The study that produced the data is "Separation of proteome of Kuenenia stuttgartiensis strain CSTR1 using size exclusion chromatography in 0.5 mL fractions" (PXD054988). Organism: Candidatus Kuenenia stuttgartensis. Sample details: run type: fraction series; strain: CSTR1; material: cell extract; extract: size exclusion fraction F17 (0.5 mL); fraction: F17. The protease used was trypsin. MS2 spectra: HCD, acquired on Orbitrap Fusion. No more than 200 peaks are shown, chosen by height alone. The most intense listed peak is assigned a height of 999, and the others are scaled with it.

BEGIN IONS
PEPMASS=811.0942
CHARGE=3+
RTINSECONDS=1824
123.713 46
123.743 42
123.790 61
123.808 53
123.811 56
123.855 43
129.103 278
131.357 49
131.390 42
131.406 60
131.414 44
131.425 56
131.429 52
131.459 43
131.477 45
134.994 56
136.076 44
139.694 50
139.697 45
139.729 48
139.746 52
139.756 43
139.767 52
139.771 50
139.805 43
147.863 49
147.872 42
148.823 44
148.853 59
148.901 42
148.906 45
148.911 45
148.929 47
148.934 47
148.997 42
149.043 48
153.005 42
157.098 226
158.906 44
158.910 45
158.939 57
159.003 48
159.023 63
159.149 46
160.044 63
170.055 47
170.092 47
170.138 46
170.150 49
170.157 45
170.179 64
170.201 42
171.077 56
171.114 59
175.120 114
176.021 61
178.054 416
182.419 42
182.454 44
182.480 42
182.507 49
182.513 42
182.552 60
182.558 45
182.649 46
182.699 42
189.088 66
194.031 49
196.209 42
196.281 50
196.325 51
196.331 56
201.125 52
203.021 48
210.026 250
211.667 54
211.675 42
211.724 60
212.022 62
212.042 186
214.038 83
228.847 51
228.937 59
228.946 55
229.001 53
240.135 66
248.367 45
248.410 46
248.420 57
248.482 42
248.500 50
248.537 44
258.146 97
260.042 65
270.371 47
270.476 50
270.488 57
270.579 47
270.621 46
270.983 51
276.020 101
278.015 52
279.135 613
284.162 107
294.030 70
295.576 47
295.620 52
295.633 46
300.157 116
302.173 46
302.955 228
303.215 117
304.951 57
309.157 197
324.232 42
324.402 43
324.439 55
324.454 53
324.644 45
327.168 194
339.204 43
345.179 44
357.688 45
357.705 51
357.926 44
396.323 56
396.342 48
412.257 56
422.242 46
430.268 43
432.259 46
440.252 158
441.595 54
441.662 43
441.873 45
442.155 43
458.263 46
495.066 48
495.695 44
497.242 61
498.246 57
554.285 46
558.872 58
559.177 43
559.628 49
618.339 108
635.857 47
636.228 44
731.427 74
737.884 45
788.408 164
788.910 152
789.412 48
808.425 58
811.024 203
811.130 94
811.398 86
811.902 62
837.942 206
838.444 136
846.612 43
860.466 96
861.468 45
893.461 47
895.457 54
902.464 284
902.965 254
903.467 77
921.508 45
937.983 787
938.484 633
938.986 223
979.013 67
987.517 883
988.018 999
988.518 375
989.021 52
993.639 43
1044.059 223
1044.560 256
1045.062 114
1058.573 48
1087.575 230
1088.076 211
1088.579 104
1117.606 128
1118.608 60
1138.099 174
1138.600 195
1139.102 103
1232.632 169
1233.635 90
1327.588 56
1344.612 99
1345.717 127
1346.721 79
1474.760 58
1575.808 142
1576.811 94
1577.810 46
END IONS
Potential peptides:
  GVTSIVAEVTELDEKEIWEKR 99%
PTMs: none; Elemental formula: C107H175N27O37; Monoisotopic mass: 2430.2642 Da; Precursor mass error: -1.4 ppm; Matched intensity: 54%; Neutral mass: 2430.261 Da
Fragment matches:
- 175.120: y1+
- 303.215: y2+
- 432.259: y3+
- 618.339: y4+
- 731.427: y5+
- 860.466: y6+
- 1117.606: y8+
- 1232.632: y9+
- 1345.717: y10+
- 1474.760: y11+
- 737.884: y11++
- 1575.808: y12+
- 788.408: y12++
- 837.942: y13++
- 902.464: y14++
- 937.983: y15++
- 987.517: y16++
- 1044.059: y17++
- 1087.575: y18++
- 1138.099: y19++
- 157.098: b2+
- 258.146: b3+
- 345.179: b4+
- 458.263: b5+
- 357.705: y5-NH3++
- 893.461: y14-H2O++
- 240.135: b3-H2O+
- 327.168: b4-H2O+
- 440.252: b5-H2O+
- 129.103: a2+
- 430.268: a5+
- 171.077: int TS-H2O
- 171.114: int VA
- 189.088: int TS
- 201.125: int VT
- 284.162: int TSI-H2O
- 300.157: int VAE
- 302.173: int TSI
- 788.910: y12++ M+1
- 789.412: y12++ M+2
- 838.444: y13++ M+1
- 861.468: y6+ M+1
- 902.965: y14++ M+1
- 903.467: y14++ M+2
- 938.484: y15++ M+1
- 938.986: y15++ M+2
- 988.018: y16++ M+1
- 988.518: y16++ M+2
- 989.021: y16++ M+3
- 1044.560: y17++ M+1
- 1045.062: y17++ M+2
- 1088.076: y18++ M+1
- 1088.579: y18++ M+2
- 1118.608: y8+ M+1
- 1138.600: y19++ M+1
- 1139.102: y19++ M+2
- 1233.635: y9+ M+1
- 1346.721: y10+ M+1
- 1576.811: y12+ M+1
- 1577.810: y12+ M+2